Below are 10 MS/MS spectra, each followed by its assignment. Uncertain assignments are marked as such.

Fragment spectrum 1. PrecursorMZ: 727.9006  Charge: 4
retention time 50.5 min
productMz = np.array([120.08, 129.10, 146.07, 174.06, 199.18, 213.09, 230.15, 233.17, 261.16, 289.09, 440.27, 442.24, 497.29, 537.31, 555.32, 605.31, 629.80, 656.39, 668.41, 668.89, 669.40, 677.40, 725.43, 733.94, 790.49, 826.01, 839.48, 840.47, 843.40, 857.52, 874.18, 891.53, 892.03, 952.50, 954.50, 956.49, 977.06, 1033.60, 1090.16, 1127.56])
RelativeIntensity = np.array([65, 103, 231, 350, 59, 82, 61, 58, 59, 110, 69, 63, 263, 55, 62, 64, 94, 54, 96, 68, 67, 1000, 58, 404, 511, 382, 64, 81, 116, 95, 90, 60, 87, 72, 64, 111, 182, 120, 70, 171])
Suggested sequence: [Acetyl]-MDPDTKLIGNMALLPIRSQFKGPAPR
Estimated confidence: 90%
Lower-ranked matches: none close
Formula: C129H214N36O36S2
Precursor error: +9.3 ppm
Explained peaks: immonium F = 120.08, a1 = 146.07, b1 = 174.06, int DP = 213.09, int TK = 230.15, b2 = 289.09, y4 = 440.27, int PDTK = 442.24, y5 = 497.29, int PDTKL = 555.32, b11 2+ = 629.80, int PDTKLI = 668.41, y12-NH3 2+ = 668.89, y12 2+ = 677.40, y13-NH3 2+ = 725.43, y13 2+ = 733.94, y14 2+ = 790.49, y15 2+ = 826.01, b7 = 843.40, y24 3+ = 874.18, y16 2+ = 891.53, y16 2+ 13C = 892.03, b8 = 956.49, y18 2+ = 977.06, y19 2+ = 1033.60, y20 2+ = 1090.16, b10 = 1127.56

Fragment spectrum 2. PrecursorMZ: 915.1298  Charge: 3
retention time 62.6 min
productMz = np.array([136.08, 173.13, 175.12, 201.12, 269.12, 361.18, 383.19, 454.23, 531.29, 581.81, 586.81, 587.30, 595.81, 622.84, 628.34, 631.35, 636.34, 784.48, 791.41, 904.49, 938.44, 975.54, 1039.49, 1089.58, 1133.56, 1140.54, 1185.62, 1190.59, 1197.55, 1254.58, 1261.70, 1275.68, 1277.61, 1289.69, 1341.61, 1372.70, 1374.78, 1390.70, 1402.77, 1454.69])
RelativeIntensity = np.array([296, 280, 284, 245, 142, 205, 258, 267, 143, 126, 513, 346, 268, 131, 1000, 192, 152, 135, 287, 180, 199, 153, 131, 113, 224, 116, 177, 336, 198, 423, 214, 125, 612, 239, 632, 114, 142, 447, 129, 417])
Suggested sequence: DIRKDLYANTVLSGGTTM[Oxidation]YPGIADR
Estimated confidence: 99%
Lower-ranked matches: none close
Formula: C118H191N33O40S
Precursor error: +1.1 ppm
Explained peaks: immonium Y = 136.08, y1 = 175.12, a2 = 201.12, y3 = 361.18, int PGIAD = 454.23, y5 = 531.29, b10-H2O 2+ = 586.81, b10-NH3 2+ = 587.30, b10 2+ = 595.81, b5 = 628.34, b11-H2O 2+ = 636.34, y7 = 791.41, b7 = 904.49, y8 = 938.44, b8 = 975.54, y9 = 1039.49, b9 = 1089.58, y11-CH4SO = 1133.56, y10 = 1140.54, y12-CH4SO = 1190.59, y11 = 1197.55, y12 = 1254.58, a11 = 1261.70, y13-CH4SO = 1277.61, b11 = 1289.69, y13 = 1341.61, a12 = 1374.78, y14-CH4SO = 1390.70, b12 = 1402.77, y14 = 1454.69

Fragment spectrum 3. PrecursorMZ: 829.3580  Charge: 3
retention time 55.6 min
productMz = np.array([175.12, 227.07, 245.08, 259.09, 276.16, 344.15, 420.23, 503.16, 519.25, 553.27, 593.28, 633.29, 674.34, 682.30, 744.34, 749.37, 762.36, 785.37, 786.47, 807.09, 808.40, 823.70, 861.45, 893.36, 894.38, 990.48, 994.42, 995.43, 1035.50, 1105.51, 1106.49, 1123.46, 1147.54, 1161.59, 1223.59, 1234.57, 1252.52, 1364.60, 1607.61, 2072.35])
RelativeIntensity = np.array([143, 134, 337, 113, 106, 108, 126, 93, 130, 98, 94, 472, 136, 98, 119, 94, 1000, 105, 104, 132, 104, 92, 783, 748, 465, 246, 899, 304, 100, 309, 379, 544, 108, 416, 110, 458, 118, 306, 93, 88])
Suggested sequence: KYQGDGIVEDEEETMENNEEK
Estimated confidence: 99%
Lower-ranked matches: none close
Formula: C101H156N26O45S
Precursor error: +3.3 ppm
Explained peaks: int ED-H2O = 227.07, int ED = 245.08, int EE = 259.09, y2 = 276.16, int VED = 344.15, b3 = 420.23, y4 = 519.25, b10 2+ = 553.27, y5 = 633.29, b12 2+ = 682.30, precursor-NH3 3+ = 823.70, b8 = 861.45, y7 = 893.36, b9 = 990.48, y8 = 994.42, b10 = 1105.51, y9 = 1123.46, b11 = 1234.57, y10 = 1252.52, y13-H2O = 1607.61

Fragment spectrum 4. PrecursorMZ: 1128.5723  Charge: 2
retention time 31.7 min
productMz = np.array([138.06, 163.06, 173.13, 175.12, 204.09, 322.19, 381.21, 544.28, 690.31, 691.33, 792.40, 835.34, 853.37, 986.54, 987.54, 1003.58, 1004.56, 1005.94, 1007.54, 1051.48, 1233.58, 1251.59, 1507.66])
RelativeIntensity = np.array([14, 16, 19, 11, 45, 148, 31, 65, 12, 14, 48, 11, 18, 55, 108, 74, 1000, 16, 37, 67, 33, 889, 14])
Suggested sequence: [Acetyl]-YRITEATKTVGSDTFYSFK
Estimated confidence: 90%
Lower-ranked matches: none close
Formula: C103H154N24O33
Precursor error: +8.4 ppm
Explained peaks: y3 = 381.21, y4 = 544.28, y6 = 792.40, b8-H2O = 987.54, y9 = 1051.48, y11-H2O = 1233.58, y11 = 1251.59

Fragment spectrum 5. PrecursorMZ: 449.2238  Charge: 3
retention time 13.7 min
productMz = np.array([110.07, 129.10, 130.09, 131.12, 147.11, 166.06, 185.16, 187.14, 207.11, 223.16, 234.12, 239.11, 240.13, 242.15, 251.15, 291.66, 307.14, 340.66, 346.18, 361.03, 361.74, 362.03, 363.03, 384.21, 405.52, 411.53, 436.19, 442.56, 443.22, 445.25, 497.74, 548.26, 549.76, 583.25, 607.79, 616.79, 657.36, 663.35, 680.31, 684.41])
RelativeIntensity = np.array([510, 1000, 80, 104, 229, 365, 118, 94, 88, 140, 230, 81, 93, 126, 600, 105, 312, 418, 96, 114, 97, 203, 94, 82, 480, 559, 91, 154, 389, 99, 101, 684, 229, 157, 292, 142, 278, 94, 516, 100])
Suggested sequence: IHTGEKPFEC[Carbamidomethyl]K
Estimated confidence: 80%
Lower-ranked matches: LHTGEKPFEC[Carbamidomethyl]K (20%)
Explained peaks for the leading candidate: immonium H = 110.07, y1-H2O = 129.10, y1-NH3 = 130.09, y1 = 147.11, a2 = 223.16, int HT = 239.11, b2 = 251.15, y2 = 307.14, y5 2+ = 340.66, y10 3+ = 411.53, y3 = 436.19, precursor-H2O 3+ = 443.22, y8 2+ = 497.74, y9 2+ = 548.26, y4 = 583.25, y10-H2O 2+ = 607.79, y10 2+ = 616.79, y5 = 680.31

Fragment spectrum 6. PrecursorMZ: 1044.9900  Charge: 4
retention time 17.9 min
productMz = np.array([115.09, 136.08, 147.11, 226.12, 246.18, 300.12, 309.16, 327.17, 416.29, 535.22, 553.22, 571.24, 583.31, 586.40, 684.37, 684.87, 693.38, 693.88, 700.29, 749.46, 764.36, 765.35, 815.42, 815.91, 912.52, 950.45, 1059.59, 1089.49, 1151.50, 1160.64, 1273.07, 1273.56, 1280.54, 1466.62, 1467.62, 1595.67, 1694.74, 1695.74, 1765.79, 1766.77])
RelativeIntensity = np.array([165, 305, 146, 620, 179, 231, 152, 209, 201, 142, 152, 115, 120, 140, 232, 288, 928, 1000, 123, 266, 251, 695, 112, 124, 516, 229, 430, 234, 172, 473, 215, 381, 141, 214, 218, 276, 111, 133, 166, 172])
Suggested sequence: EMTKNQVSLTC[Carbamidomethyl]LVKGFYPSDIAVEWESNGQPEN[Deamidated]NYK
Estimated confidence: 35%
Lower-ranked matches: EMTKNQVSLTC[Carbamidomethyl]LVKGFYPSDIAVEWESN[Deamidated]GQPENNYK (25%); EMTKNQVSLTC[Carbamidomethyl]LVKGFYPSDIAVEWESNGQPENN[Deamidated]YK (25%); EMTKNQVSLTC[Carbamidomethyl]LVKGFYPSDIAVEWESNGQ[Deamidated]PENNYK (5%)
Explained peaks for the leading candidate: immonium Y = 136.08, y1 = 147.11, int PSD = 300.12, int PSDIAV = 583.31, y6 = 765.35, y19 2+ = 1089.49, y10 = 1151.50, y22 2+ = 1273.07, y22 2+ 13C = 1273.56, y11 = 1280.54, y12 = 1466.62, y12 13C = 1467.62, y13 = 1595.67, y14 = 1694.74, y14 13C = 1695.74, y15 = 1765.79

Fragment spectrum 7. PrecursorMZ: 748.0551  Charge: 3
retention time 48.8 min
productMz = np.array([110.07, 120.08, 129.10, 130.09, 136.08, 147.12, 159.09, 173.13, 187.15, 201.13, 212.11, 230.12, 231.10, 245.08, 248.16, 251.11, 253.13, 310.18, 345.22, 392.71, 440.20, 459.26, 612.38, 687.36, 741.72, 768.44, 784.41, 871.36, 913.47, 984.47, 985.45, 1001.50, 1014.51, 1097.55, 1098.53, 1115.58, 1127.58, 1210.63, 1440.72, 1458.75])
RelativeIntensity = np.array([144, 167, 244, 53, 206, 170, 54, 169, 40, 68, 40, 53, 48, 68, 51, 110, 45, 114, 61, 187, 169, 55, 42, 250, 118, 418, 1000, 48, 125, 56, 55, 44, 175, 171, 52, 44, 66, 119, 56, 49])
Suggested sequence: IDTRN[Deamidated]C[Carbamidomethyl]KILLTEPPMNPTK
Estimated confidence: 70%
Lower-ranked matches: IDTRNC[Carbamidomethyl]KILLTEPPMNPTK selected as M+1 (20%)
Explained peaks for the leading candidate: y1-H2O = 129.10, y1-NH3 = 130.09, y1 = 147.12, a2 = 201.13, int NP = 212.11, int TE = 231.10, y2 = 248.16, y3 = 345.22, y7 2+ = 392.71, int PPMN = 440.20, y4 = 459.26, y6 = 687.36, y7 = 784.41, y8 = 913.47, y9 = 1014.51, y10 = 1127.58

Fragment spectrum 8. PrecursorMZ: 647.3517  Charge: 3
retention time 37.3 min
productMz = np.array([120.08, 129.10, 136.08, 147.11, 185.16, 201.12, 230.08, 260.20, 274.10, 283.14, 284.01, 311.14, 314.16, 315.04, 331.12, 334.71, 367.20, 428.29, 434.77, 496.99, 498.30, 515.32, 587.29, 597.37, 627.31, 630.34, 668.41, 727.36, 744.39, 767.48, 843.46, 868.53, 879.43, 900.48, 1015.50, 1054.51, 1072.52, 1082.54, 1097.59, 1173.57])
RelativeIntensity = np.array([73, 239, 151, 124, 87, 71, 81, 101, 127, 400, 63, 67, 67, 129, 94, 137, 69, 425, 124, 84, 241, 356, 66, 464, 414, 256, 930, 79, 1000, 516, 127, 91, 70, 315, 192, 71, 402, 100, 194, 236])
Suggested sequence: R[Deamidated]LGAVVAVTGDGVNDSPALK
Estimated confidence: 99%
Lower-ranked matches: none close
Formula: C83H142N24O29
Precursor error: -2.2 ppm
Explained peaks: y1-H2O = 129.10, y1 = 147.11, int VT = 201.12, int ND = 230.08, y2 = 260.20, int TGD = 274.10, int TGDG = 331.12, b7 2+ = 334.71, y4 = 428.29, b9 2+ = 434.77, b5 = 498.30, y5 = 515.32, y12 2+ = 587.29, b6 = 597.37, y6 = 630.34, b7 = 668.41, y7-NH3 = 727.36, y7 = 744.39, b8 = 767.48, y8 = 843.46, b9 = 868.53, y9 = 900.48, y10 = 1015.50, y11-H2O = 1054.51, y11 = 1072.52, b12 = 1097.59, y12 = 1173.57

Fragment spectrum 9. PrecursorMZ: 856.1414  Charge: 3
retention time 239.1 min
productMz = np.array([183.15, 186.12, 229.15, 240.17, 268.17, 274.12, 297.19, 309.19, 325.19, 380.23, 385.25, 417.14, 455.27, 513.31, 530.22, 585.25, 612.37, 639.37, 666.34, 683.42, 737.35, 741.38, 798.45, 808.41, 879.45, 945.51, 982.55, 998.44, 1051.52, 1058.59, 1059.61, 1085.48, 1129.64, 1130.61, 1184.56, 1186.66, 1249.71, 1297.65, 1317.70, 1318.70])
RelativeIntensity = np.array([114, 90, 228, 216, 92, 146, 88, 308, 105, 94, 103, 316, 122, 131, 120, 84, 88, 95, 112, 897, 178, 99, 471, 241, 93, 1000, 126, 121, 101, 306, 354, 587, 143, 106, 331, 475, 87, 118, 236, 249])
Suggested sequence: TGKPLSVELGPGIMGAIFDGIQRPL
Estimated confidence: 90%
Lower-ranked matches: none close
Formula: C116H192N30O33S
Precursor error: +1.4 ppm
Explained peaks: int GK = 186.12, y2 = 229.15, int LGP = 268.17, int LGPG = 325.19, y3 = 385.25, int GIQR = 455.27, y4 = 513.31, int PLSVEL = 639.37, b7 = 683.42, y7 = 798.45, y8 = 945.51, b10 = 982.55, y9 = 1058.59, y9 13C = 1059.61, y10 = 1129.64, y11 = 1186.66, b13 = 1249.71, y12 = 1317.70, y12 13C = 1318.70

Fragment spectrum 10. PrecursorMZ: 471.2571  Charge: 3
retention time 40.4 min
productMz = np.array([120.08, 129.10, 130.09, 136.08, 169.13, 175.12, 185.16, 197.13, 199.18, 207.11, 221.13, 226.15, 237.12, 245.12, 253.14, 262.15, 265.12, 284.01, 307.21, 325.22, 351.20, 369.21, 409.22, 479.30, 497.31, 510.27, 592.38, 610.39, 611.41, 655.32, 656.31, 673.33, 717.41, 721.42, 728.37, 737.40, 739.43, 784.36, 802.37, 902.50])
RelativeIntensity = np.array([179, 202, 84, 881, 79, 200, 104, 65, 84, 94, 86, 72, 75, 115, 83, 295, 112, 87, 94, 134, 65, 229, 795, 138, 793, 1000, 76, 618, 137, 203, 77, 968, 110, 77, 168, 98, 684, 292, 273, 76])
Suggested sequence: KPVTALEYTFSR
Estimated confidence: 99%
Lower-ranked matches: none close
Formula: C65H102N16O19
Precursor error: -0.9 ppm
Explained peaks: immonium F = 120.08, immonium Y = 136.08, int PV-CO = 169.13, y1 = 175.12, int PV = 197.13, b2 = 226.15, int YT-CO = 237.12, y2-NH3 = 245.12, y2 = 262.15, int YT = 265.12, b3-H2O = 307.21, b3 = 325.22, y3 = 409.22, b5-H2O = 479.30, b5 = 497.31, y4 = 510.27, b6-H2O = 592.38, b6 = 610.39, y5-H2O = 655.32, y5 = 673.33, b7-H2O = 721.42, b7 = 739.43, y6-H2O = 784.36, y6 = 802.37, b8 = 902.50

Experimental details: organism=Homo sapiens. Fragmentation was done with HCD.